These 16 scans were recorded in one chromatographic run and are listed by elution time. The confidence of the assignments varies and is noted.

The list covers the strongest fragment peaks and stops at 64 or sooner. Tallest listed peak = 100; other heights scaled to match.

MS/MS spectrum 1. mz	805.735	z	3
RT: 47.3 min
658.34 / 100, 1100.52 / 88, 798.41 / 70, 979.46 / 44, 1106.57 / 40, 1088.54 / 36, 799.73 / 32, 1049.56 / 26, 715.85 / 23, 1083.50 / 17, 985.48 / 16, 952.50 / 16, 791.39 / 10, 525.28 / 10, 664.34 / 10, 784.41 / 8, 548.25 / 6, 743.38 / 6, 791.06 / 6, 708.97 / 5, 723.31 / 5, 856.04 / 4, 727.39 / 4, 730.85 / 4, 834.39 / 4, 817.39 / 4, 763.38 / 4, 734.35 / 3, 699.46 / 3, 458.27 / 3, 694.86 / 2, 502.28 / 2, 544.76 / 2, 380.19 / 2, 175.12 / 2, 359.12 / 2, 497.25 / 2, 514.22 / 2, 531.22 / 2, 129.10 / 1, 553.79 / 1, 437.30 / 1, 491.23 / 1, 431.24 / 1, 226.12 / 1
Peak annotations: 175.12 y1, 458.27 b4, 502.28 y6, 544.76 y12^2, 658.34 y14^2, 664.34 b12^2, 715.85 y15^2, 799.73 precursor-H2O^3, 979.46 y20^2, 1083.50 b10-NH3, 1088.54 y12, 1100.52 b10
Peptide call: LSTRPVESDDARPSAETTGAAAGR (strong, 90%)
Monoisotopic mass: 2414.1786 Da; Backbone bonds with an ion: 6 of 23; Protein match: RNA recognition motif-containing protein (TGRH88_016030, A0A7J6KD99); Order not shown by the fragments: L1-R4, P5-D9, A11-R12, P13-T18, G19-G23

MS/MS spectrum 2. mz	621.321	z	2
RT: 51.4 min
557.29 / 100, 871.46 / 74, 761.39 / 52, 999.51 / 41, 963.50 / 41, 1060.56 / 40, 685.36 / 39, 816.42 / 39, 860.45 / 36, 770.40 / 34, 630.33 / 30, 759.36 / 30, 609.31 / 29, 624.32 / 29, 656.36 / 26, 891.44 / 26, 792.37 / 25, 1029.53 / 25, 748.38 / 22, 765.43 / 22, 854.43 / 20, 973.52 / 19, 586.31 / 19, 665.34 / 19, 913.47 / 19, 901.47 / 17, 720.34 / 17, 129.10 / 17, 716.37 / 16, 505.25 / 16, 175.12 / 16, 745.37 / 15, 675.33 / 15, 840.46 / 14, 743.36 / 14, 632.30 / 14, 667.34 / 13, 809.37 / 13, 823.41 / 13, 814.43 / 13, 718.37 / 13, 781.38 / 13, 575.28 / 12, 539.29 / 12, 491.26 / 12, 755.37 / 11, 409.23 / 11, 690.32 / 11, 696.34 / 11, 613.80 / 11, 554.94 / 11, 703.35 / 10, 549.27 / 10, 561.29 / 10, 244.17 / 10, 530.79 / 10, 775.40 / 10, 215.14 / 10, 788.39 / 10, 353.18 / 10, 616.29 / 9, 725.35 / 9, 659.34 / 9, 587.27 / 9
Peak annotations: 129.10 y1-H2O, 215.14 a2, 244.17 y2, 353.18 b3-H2O, 491.26 y9-H2O^2, 539.29 y5-H2O, 557.29 y5, 656.36 y6, 667.34 b6-H2O, 685.36 b6, 770.40 y7, 854.43 y8-NH3, 871.46 y8, 999.51 y9
Peptide call: ELQTNVPDTPK (very strong, 99%)
Monoisotopic mass: 1240.6299 Da; Backbone bonds with an ion: 6 of 10; Protein match: Mitochondrial import inner membrane translocase subunit (BN1205_030420, B9PZS6); Order not shown by the fragments: E1-L2, P7-T9, P10-K11

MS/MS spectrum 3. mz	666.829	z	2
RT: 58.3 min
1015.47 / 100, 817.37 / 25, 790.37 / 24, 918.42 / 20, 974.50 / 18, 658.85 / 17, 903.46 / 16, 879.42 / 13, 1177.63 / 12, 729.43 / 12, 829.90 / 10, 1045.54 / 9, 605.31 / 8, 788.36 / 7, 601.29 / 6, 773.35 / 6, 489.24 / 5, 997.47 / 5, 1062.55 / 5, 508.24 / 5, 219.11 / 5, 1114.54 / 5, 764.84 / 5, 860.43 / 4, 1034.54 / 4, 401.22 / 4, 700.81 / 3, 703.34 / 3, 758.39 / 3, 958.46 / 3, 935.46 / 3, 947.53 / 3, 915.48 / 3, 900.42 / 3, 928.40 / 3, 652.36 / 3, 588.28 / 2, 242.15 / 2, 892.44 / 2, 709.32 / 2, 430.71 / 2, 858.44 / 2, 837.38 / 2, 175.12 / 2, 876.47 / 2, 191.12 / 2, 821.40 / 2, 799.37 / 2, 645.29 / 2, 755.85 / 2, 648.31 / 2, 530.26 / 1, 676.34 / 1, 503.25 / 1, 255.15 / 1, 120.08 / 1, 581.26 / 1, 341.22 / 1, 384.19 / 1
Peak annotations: 120.08 F immonium, 175.12 y1, 191.12 a2, 219.11 b2, 384.19 y3-NH3, 401.22 y3, 508.24 y9^2, 530.26 y4, 601.29 y5, 817.37 y7, 900.42 y8-H2O, 918.42 y8, 997.47 y9-H2O, 1015.47 y9, 1114.54 y10
Peptide call: FAVPTSEAEPER (very strong, 99%)
Monoisotopic mass: 1331.6357 Da; Backbone bonds with an ion: 8 of 11; Protein match: Chromatin remodelling complex protein SNF2L,putative (BN1205_021220, B9Q487); Order not shown by the fragments: F1-A2, S6-E7, P10-E11
Probably co-isolated: IATAALSVDANER (2+, m/z 665.85): 489.24 y4, 703.34 y6, 790.37 y7, 903.46 y8, 974.50 y9, 1045.54 y10

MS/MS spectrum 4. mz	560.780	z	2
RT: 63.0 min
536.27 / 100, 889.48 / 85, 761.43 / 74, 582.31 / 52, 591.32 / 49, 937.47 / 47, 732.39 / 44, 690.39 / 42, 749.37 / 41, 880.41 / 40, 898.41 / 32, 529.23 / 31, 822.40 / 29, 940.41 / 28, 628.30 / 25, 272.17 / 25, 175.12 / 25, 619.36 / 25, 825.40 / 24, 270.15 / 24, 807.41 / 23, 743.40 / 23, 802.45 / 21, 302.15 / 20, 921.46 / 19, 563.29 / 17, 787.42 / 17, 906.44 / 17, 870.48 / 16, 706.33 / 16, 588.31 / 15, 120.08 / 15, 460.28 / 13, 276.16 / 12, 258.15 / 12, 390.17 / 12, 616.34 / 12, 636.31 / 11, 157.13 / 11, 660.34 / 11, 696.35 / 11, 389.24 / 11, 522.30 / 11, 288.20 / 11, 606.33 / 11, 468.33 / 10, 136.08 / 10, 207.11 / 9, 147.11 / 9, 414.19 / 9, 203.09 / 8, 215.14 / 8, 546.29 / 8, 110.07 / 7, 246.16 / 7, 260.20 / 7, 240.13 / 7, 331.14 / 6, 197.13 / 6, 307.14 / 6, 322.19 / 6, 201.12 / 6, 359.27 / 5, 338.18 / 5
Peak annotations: 147.11 y1, 258.15 y2-H2O, 276.16 y2, 389.24 y3, 460.28 y4, 591.32 y5, 690.39 y6, 761.43 y7, 921.46 y8
Peptide call: AGAC[Carbamidomethyl]AVMALEK (very strong, 99%)
Monoisotopic mass: 1119.5417 Da; Backbone bonds with an ion: 8 of 10; Protein match: pyridoxal 5'-phosphate synthase (glutamine hydrolyzing) (BN1205_060090, A0A125YYG1); Order not shown by the fragments: A1-A3

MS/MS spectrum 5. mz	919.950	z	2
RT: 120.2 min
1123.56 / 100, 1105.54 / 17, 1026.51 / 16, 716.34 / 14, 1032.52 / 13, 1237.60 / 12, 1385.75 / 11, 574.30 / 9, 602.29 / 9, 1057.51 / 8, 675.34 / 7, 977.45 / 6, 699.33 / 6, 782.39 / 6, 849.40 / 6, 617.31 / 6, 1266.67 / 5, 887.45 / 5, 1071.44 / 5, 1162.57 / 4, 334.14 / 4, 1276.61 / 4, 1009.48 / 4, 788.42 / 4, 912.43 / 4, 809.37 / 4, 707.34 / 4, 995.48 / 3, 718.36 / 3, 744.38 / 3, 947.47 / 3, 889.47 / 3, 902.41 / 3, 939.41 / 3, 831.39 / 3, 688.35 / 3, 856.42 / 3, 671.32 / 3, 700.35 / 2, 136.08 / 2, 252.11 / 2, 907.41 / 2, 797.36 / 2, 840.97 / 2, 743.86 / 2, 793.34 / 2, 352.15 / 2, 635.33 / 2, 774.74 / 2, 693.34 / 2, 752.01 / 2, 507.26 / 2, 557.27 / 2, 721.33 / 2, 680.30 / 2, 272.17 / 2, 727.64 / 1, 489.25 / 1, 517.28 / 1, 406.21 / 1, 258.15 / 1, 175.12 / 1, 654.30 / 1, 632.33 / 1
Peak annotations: 136.08 Y immonium, 252.11 HN internal, 258.15 y2-NH3, 334.14 b3-H2O, 352.15 b3, 406.21 y3, 489.25 y4-H2O, 507.26 y4, 574.30 a5, 602.29 b5, 617.31 y5-H2O, 635.33 y5, 688.35 a6, 716.34 b6, 718.36 PPFFQT internal, 744.38 y12^2, 782.39 y6, 912.43 y7-NH3, 1009.48 y8-NH3, 1026.51 y8, 1057.51 b9, 1123.56 y9, 1237.60 y10
Peptide call: STYIHNPPFFQTMQK (very strong, 99%)
Monoisotopic mass: 1837.8821 Da; Backbone bonds with an ion: 8 of 14; Protein match: aconitate hydratase (BN1205_067770, B9Q836); Order not shown by the fragments: S1-Y3, I4-H5, P8-F9, M13-K15

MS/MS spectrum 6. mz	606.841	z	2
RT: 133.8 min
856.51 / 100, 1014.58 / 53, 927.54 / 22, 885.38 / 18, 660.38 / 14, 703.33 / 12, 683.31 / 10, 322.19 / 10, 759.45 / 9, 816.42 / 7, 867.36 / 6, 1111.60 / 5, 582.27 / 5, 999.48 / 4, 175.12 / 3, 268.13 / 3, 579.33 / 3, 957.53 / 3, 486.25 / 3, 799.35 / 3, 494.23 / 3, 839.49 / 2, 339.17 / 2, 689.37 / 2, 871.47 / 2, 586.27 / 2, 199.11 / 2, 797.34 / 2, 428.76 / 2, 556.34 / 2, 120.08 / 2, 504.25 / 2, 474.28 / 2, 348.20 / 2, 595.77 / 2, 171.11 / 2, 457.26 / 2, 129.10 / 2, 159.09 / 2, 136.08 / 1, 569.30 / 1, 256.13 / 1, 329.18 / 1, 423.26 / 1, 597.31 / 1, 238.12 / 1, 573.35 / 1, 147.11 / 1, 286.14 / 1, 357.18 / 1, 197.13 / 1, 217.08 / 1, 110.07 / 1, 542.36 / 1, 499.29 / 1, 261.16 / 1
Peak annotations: 159.09 W immonium, 171.11 a2, 175.12 y1, 197.13 PV internal, 199.11 b2, 238.12 PSA-H2O internal, 256.13 PSA internal, 268.13 b3-H2O, 286.14 b3, 329.18 a4, 339.17 b4-H2O, 357.18 b4, 428.76 y7^2, 457.26 y3-NH3, 474.28 y3, 573.35 y4, 660.38 y5, 759.45 y6, 856.51 y7, 927.54 y8, 1014.58 y9
Peptide call: TPSAPVSVWLR (very strong, 99%)
Monoisotopic mass: 1211.6663 Da; Backbone bonds with an ion: 8 of 10; Protein match: Putative transmembrane protein (BN1205_074420, B9PKS6); Order not shown by the fragments: T1-P2, W9-L10

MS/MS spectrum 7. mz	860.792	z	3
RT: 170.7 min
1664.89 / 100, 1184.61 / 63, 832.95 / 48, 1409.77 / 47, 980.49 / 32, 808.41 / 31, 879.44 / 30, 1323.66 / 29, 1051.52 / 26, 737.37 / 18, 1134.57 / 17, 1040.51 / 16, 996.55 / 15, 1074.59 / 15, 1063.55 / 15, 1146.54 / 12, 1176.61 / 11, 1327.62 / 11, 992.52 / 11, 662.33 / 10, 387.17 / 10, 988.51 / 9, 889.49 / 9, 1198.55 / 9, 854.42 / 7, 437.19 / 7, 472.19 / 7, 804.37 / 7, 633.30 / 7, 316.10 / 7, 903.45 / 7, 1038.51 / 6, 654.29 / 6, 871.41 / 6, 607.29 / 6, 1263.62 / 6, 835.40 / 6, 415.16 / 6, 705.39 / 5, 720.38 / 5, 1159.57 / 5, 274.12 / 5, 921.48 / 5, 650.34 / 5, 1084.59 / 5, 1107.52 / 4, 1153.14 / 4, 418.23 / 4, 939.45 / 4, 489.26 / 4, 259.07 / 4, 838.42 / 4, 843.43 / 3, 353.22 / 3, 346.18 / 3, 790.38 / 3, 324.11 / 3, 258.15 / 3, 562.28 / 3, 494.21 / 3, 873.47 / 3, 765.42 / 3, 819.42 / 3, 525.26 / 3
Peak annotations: 258.15 y2-H2O, 259.07 b2-H2O, 316.10 b3-H2O, 415.16 b4-H2O, 418.23 y4, 472.19 b5-H2O, 489.26 y5, 525.26 b6-CH4SO, 705.39 y14^2, 832.95 y17^2, 873.47 y9, 889.49 y18^2, 988.51 y10, 996.55 y20^2, 1074.59 y22^2, 1184.61 y12, 1409.77 y14, 1664.89 y17
Peptide call: EM[Oxidation]GVGVTLLPSAPKPVDEAALAAAEK (strong, 90%)
Monoisotopic mass: 2579.3517 Da; Backbone bonds with an ion: 10 of 25; Protein match: Putative eIF4-gamma/eIF5/eIF2b-epsilon carboxy-terminal domain protein (BN1205_100380, B9PJ24); Order not shown by the fragments: E1-V4, G5-V6, T7-L8, P10-A12, P13-K14, P15-V16, E18-L21, A23-K26

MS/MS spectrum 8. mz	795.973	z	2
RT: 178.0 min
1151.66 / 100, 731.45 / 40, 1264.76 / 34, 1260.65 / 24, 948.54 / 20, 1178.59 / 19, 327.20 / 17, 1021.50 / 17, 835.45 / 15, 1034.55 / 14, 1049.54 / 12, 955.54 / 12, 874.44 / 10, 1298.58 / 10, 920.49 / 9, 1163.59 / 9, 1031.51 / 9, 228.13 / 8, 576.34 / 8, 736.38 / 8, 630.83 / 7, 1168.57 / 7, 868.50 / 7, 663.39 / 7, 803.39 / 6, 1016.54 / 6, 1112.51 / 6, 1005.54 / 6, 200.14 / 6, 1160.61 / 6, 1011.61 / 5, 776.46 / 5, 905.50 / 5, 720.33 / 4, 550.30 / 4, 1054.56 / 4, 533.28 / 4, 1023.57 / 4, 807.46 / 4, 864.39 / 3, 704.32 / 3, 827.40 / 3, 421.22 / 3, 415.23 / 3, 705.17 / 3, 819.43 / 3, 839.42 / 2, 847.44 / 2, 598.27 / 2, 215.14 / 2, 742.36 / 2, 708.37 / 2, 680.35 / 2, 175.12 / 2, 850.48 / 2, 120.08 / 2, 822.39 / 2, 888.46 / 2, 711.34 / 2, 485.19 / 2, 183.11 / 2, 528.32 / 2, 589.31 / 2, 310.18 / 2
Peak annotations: 120.08 F immonium, 200.14 a2, 228.13 b2, 327.20 b3, 415.23 PAFV internal, 421.22 PVSH internal, 528.32 PAFVL internal, 576.34 y11^2, 589.31 PVSHPA internal, 731.45 y7, 868.50 y8, 955.54 y9, 1151.66 y11, 1264.76 y12
Peptide call: NLVLPVSHPAFVLGK (strong, 90%)
Monoisotopic mass: 1589.9293 Da; Backbone bonds with an ion: 6 of 14; Protein match: Transmembrane protein (TGRH88_029050, A0A7J6K800); Order not shown by the fragments: N1-L2, P5-V6, P9-K15

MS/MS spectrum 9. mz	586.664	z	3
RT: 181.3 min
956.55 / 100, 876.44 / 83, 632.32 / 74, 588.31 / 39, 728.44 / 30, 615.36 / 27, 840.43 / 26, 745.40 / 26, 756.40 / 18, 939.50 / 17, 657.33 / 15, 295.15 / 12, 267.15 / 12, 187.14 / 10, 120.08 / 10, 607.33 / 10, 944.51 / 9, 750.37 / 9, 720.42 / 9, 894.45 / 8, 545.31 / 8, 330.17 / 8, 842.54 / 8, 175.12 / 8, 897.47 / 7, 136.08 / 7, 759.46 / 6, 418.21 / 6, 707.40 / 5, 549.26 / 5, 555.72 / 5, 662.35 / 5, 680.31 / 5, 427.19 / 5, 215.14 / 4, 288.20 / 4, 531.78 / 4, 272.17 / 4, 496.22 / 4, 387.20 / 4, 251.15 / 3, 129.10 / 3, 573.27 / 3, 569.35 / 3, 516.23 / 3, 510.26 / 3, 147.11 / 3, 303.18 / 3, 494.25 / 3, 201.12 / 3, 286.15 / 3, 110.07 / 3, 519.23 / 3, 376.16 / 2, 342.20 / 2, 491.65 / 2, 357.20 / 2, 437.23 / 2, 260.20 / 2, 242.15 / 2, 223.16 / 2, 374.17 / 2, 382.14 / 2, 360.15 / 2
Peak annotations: 110.07 H immonium, 129.10 y1-H2O, 147.11 y1, 223.16 a2, 251.15 b2, 260.20 y2, 437.23 b3, 494.25 b4, 607.33 b5, 720.42 b6, 745.40 y13-H2O^2, 840.43 y7, 939.50 y8
Peptide call: IHWGLLVVDEAHQLK (strong, 90%)
Monoisotopic mass: 1756.9624 Da; Backbone bonds with an ion: 9 of 14; Order not shown by the fragments: I1-H2, D9-Q13

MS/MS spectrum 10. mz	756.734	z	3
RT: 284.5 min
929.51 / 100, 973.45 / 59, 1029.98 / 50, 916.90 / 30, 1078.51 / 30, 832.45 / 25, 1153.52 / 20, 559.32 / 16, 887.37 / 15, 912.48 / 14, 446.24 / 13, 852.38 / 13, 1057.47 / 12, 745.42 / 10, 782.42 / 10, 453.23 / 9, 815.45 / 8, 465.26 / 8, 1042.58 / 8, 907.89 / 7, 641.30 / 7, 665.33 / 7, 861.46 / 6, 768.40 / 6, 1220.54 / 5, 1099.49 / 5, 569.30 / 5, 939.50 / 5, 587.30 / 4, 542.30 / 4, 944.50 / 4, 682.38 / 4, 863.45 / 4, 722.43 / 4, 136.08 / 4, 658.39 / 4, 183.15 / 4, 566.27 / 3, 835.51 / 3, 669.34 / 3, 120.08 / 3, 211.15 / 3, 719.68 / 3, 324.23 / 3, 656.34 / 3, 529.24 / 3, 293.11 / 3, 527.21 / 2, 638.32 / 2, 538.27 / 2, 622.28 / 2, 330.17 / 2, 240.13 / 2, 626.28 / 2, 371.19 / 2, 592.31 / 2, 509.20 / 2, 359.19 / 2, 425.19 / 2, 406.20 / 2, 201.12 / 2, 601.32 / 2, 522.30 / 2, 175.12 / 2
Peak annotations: 120.08 F immonium, 136.08 Y immonium, 240.13 b3-H2O, 330.17 TDL internal, 359.19 b4, 371.19 PSSV internal, 406.20 YEL internal, 446.24 y4, 465.26 y9^2, 527.21 SFYE internal, 559.32 y5, 569.30 b6-H2O, 587.30 b6, 658.39 y6, 682.38 b7-H2O, 745.42 y7, 832.45 y8, 912.48 y9-NH3, 929.51 y9, 1042.58 y10
Peptide call: GTVTDLISFYELPSSVIGNQK (strong, 90%)
Monoisotopic mass: 2267.1685 Da; Backbone bonds with an ion: 9 of 20; Protein match: Glycylpeptide N-tetradecanoyltransferase (BN1205_039310, A0A125YVL3); Order not shown by the fragments: G1-T4, D5-L6, I7-E11, G18-K21

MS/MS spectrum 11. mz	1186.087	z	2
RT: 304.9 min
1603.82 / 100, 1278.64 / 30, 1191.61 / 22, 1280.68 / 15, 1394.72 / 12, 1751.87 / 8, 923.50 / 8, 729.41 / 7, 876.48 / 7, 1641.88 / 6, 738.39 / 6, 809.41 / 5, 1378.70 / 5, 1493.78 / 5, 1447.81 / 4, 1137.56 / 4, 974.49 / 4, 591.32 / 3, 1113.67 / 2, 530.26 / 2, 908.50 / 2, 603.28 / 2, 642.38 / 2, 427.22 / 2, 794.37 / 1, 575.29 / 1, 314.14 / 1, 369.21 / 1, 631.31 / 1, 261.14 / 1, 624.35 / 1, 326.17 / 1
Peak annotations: 326.17 PEV internal, 591.32 y5, 603.28 b6-H2O, 631.31 y12-NH3^2, 738.39 y6, 908.50 y8, 1191.61 y11, 1278.64 y12, 1603.82 y15
Peptide call: GESSLFFPEVSPGEAVFPFATR (strong, 90%)
Monoisotopic mass: 2370.1532 Da; Backbone bonds with an ion: 6 of 21; Protein match: Putative transmembrane protein (BN1205_053030, B9QHE6); Order not shown by the fragments: G1-F7, P8-V10, P12-E14, A15-V16, P18-R22

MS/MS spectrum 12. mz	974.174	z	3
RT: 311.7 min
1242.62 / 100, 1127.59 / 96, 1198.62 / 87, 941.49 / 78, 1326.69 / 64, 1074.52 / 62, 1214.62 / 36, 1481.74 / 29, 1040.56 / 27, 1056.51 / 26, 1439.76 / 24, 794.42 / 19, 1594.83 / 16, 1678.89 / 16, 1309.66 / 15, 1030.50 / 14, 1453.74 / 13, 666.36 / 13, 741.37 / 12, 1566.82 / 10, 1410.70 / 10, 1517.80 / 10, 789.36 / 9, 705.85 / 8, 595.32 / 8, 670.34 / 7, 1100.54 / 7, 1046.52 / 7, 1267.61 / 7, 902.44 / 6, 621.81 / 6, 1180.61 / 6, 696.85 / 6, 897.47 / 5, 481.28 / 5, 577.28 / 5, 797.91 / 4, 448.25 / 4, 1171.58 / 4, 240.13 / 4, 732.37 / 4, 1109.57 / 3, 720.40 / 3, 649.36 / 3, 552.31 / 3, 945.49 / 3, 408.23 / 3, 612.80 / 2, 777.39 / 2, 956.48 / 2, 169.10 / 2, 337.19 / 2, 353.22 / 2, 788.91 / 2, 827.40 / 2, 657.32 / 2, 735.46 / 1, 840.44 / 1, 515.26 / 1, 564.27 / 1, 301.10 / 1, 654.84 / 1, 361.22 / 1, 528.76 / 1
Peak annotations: 169.10 PA internal, 240.13 APA internal, 337.19 PAPA internal, 353.22 PAAL internal, 361.22 y3, 408.23 PAPAA internal, 448.25 y4, 481.28 PAALQ internal, 528.76 b10-H2O^2, 552.31 PAALQA internal, 577.28 b5, 595.32 y5, 612.80 b12-H2O^2, 621.81 b12^2, 654.84 y12-H2O^2, 666.36 y6, 670.34 b13^2, 696.85 b14-H2O^2, 705.85 b14^2, 732.37 b15-H2O^2, 741.37 b15^2, 777.39 y7-NH3, 788.91 b16-H2O^2, 789.36 b7, 794.42 y7, 797.91 b16^2, 897.47 b18^2, 902.44 b8, 941.49 y8, 1040.56 y9, 1046.52 a10, 1056.51 b10-H2O, 1074.52 b10, 1109.57 y10-H2O, 1127.59 y10, 1171.58 b11, 1180.61 y11-H2O, 1198.62 y11, 1214.62 a12, 1242.62 b12, 1309.66 y12-NH3, 1326.69 y12, 1410.70 b14, 1439.76 y13, 1453.74 a15, 1481.74 b15, 1566.82 a16, 1594.83 b16, 1678.89 y16
Peptide call: SEGFRPDLATPAPAALQASVFQAFSSVR (very strong, 99%)
Monoisotopic mass: 2919.4879 Da; Backbone bonds with an ion: 19 of 27; Protein match: Regulator of chromosome condensation RCC1 (BN1205_034310, B9QGB2); Order not shown by the fragments: S1-R5, P6-D7, A9-T10, S26-R28

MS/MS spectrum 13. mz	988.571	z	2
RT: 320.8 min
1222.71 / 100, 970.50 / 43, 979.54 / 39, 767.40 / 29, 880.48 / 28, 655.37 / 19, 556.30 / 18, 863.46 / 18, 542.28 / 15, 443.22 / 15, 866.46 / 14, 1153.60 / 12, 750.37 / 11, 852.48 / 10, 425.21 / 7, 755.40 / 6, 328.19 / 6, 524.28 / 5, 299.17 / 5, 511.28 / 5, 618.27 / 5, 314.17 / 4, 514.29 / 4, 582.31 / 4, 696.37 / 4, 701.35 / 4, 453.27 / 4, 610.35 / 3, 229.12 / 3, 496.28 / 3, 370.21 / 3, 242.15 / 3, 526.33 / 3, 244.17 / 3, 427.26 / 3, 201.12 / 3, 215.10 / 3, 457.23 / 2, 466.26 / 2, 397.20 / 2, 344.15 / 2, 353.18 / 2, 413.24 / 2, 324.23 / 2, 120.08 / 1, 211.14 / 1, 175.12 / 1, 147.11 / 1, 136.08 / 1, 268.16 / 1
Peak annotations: 147.11 y1, 201.12 a2, 229.12 b2, 244.17 y2, 299.17 NAL internal, 314.17 VVD internal, 324.23 PLI internal, 328.19 b3, 425.21 b4-H2O, 427.26 VDVL internal, 443.22 b4, 453.27 PLIE internal, 514.29 a5, 524.28 b5-H2O, 542.28 b5, 582.31 PLIEE internal, 655.37 b6, 1222.71 y11
Peptide call: EVVDVLVPLIEENALVPK (strong, 90%)
Monoisotopic mass: 1975.1241 Da; Backbone bonds with an ion: 8 of 17; Protein match: Serine protease (BN1205_084140, B9QE96); Order not shown by the fragments: E1-V2, P8-V16

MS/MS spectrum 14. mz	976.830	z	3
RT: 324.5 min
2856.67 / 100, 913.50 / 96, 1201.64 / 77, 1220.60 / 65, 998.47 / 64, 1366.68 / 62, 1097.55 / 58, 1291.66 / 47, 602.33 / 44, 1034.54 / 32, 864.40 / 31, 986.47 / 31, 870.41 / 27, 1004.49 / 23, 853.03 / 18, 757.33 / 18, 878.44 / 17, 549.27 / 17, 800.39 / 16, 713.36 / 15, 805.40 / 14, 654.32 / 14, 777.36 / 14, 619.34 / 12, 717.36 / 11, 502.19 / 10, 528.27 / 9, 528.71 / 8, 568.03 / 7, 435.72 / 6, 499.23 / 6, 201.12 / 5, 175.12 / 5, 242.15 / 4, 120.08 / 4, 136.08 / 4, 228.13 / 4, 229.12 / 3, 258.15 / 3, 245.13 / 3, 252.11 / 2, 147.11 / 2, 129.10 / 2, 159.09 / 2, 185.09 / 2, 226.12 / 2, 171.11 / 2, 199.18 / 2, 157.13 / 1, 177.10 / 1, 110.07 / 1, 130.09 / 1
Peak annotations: 110.07 H immonium, 129.10 y1-H2O, 130.09 y1-NH3, 147.11 y1, 252.11 b2, 258.15 y2-H2O, 435.72 b8^2, 549.27 b10^2, 619.34 y5, 757.33 b7, 870.41 b8, 998.47 b9, 1034.54 y9, 1097.55 b10, 1220.60 y11, 1291.66 y12
Peptide call: NHSISM[Oxidation]AIQVIQADLADASTVQETLEK (strong, 90%)
Monoisotopic mass: 2927.4546 Da; Backbone bonds with an ion: 10 of 26; Order not shown by the fragments: N1-H2, S3-A7, I11-L15, D17-A18, S19-Q22, E23-E26

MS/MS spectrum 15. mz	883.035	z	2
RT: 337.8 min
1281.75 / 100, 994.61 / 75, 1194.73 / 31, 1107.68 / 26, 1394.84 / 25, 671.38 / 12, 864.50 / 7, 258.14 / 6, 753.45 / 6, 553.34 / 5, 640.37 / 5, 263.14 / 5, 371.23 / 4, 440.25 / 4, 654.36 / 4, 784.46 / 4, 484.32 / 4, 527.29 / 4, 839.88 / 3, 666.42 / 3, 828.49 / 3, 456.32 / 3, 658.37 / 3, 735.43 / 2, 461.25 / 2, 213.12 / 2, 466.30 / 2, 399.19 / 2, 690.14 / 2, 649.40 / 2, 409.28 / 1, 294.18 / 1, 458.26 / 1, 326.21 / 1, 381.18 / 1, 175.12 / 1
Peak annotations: 175.12 y1, 258.14 b3, 371.23 b4, 456.32 a5, 461.25 y4, 466.30 b5-H2O, 484.32 b5, 553.34 b6-H2O, 640.37 b7-H2O, 654.36 y6-NH3, 658.37 b7, 671.38 y6, 753.45 b8-H2O, 784.46 y7, 864.50 y8-NH3, 994.61 y9, 1107.68 y10, 1194.73 y11, 1281.75 y12, 1394.84 y13
Peptide call: SGLLLSSLLPLPLSQAR (very strong, 99%)
Monoisotopic mass: 1764.0509 Da; Backbone bonds with an ion: 10 of 16; Protein match: WD domain, G-beta repeat-containing protein (BN1205_100150, B6K9H0); Order not shown by the fragments: S1-L3, L9-P10, P12-L13, S14-A16

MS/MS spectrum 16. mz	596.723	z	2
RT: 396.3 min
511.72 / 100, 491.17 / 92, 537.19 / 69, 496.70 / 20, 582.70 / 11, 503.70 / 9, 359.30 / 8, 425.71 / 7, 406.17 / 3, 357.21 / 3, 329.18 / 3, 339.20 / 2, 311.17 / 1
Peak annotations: nothing assigned
Peptide call: no confident match

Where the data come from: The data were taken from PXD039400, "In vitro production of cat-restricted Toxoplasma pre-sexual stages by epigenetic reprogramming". Species in the dataset: Homo sapiens and Toxoplasma gondii RH. Experimental condition: strain: RH AP2XII-1 mAID / AP2XI-2 mAID; material: infected human foreskin fibroblast cells; genotype: AP2XII-1 and AP2XI-2 conditional double knockdown (auxin-inducible degron); treatment: indole-3-acetic acid (AP2 depletion); time: 48 h; medium: DMEM with 10% fetal bovine serum. Digestion: trypsin. What were the spectra measured on? Q Exactive HF.